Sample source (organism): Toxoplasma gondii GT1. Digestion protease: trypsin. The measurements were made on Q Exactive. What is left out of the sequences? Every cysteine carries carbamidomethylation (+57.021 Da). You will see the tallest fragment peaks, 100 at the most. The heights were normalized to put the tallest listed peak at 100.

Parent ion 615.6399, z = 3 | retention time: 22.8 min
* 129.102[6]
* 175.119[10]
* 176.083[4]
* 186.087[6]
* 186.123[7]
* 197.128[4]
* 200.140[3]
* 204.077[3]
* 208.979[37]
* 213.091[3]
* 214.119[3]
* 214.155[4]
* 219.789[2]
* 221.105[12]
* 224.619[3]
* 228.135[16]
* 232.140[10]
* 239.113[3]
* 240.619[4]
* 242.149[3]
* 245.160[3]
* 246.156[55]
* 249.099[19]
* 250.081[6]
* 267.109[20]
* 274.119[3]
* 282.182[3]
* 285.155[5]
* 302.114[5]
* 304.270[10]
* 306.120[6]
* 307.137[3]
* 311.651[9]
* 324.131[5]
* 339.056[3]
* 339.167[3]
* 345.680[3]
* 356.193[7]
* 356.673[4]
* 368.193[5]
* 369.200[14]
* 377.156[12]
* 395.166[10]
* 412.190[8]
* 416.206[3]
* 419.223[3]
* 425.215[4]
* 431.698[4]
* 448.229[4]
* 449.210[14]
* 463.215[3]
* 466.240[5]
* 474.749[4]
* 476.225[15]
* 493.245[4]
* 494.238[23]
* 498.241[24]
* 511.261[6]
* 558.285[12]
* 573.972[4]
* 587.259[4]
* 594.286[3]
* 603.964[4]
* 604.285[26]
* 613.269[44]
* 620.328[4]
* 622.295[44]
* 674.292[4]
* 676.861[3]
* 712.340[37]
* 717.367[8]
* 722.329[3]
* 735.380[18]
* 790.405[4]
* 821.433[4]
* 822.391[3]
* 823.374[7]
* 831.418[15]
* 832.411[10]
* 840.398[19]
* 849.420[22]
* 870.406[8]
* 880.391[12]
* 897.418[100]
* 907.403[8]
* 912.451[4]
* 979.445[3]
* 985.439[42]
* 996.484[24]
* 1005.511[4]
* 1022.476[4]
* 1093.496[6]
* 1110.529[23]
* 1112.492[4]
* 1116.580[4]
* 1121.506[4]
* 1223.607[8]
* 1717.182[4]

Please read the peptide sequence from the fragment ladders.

The precursor at m/z 615.6399, charge 3+, has a neutral mass of 1843.898 Da.

Starting from water plus a proton (19.018), the y series reads from the C-terminus:
y1 175.119: +156.101 = R
y2 232.140: +57.021 = G
y3 369.200: +137.060 = H
y4 498.241: +129.041 = E
y5 613.269: +115.028 = D
y6 712.340: +99.071 = V
y7 840.398: +128.058 = Q
y8 897.418: +57.020 = G
y9 996.484: +99.066 = V
y10 1110.529: +114.045 = N
y11 1223.607: +113.078 = L/I
Whole peptide (MH+) minus the last y ion: 621.30 = a gap, not read here

Here is the b series, read from the N-terminus and starting from a proton (1.007):
b2 267.109: +266.102 = a gap that may be E + H (this step gives no order)
b3 324.131: +57.022 = G
b4 395.166: +71.035 = A
b5 494.238: +99.072 = V
b6 622.295: +128.057 = Q
b7 735.380: +113.085 = L/I
b8 849.420: +114.040 = N
b ion 1005.511: +156.091 = a gap that may be R, or G + V (this step gives no order)

These steps get as far as <gap 266.102>GAVQLNVGQVDEHGR, leaving the gaps open. I and L are not distinguished.

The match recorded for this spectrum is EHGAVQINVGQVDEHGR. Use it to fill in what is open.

266.102 Da is EH, whose residues add up to 266.102.
The peptide's calculated mass is 1843.893 Da.

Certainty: 0.99
Peaks accounted for: y8 at 897.418 | b6 at 622.295 | y5 at 613.269 | y6 at 712.340 | b6-H2O at 604.285 | y9 at 996.484 | y4 at 498.241 | b5 at 494.238 | y10 at 1110.529 | b8 at 849.420 | b2 at 267.109 | b2-H2O at 249.099 | y7 at 840.398 | b7 at 735.380 | int(VQ) at 228.135 | b8-H2O at 831.418 | b5-H2O at 476.225 | y3 at 369.200 | y8++ at 449.210 | b11-H2O++ at 558.285 | b4-H2O at 377.156 | y8-NH3 at 880.391 | b4 at 395.166 | y2 at 232.140 | y1 at 175.119 | b6++ at 311.651 | b7-H2O at 717.367 | y11 at 1223.607 | y7-NH3++ at 412.190 | y7-NH3 at 823.374 | int(QIN) at 356.193 | int(NV-CO) at 186.123 | int(GQ) at 186.087 | y10-NH3 at 1093.496 | b3-H2O at 306.120 | b3 at 324.131 | b7++ at 368.193 | b9-NH3++ at 466.240 | int(VGQ) at 285.155 | b8++ at 425.215 | y6++ at 356.673 | y4-H2O++ at 240.619 | b10 at 1005.511 | b9++ at 474.749 | int(QI-CO) at 214.155 | y7-H2O at 822.391 | int(NV) at 214.119 | int(QI) at 242.149 | b8-H2O++ at 416.206 | a2 at 239.113 | int(VQ-CO) at 200.140 | y5++ at 307.137